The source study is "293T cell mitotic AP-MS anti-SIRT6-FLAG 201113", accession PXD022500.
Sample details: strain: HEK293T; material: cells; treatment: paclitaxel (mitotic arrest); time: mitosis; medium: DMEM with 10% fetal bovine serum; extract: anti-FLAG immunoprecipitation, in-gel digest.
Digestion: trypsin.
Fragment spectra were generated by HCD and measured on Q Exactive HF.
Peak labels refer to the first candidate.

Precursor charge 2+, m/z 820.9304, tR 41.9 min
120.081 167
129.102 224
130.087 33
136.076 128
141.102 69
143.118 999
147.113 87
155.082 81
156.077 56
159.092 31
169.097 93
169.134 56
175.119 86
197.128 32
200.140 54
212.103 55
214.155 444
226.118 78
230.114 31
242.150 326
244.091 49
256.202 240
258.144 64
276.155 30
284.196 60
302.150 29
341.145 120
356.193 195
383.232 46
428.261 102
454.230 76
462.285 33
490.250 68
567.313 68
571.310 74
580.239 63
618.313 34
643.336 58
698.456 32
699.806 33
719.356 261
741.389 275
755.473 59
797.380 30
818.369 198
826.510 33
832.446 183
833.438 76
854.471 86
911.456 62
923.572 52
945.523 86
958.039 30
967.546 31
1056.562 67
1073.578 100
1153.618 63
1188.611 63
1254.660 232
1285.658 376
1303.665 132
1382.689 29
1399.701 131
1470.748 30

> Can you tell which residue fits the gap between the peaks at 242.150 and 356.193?
The spacing of 114.043 matches asparagine (N), whose residue mass is 114.043.

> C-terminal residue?
Lysine, i.e. K.

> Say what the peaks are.
129.10 y1-H2O, 130.09 y1-NH3, 143.12 a1, 147.11 y1, 212.10 int(NP), 214.16 a2, 230.11 int(TQ), 242.15 b2, 244.09 int(DQ), 258.14 y2-H2O, 276.16 y2, 341.15 int(PDQ), 356.19 b3, 454.23 int(PDQL), 490.25 y4, 567.31 int(PDQLL), 618.31 y5, 643.34 y11^2, 719.36 y6, 832.45 y7, 945.52 y8, 1056.56 y9-NH3, 1073.58 y9, 1188.61 y10, 1285.66 y11, 1382.69 y12-NH3, 1399.70 y12, 1470.75 y13

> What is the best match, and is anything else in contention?
1. [Carbamidomethyl]-IANPDQLLTQDVEK - 85%
2. something unlisted - 15%

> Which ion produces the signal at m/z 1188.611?
The ion y10 accounts for m/z 1188.611: the last 10 residues (DQLLTQDVEK), charge 1+.

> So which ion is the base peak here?
m/z 143.118 = a1; the first residue (I), charge 1+, minus CO.

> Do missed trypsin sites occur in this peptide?
None present.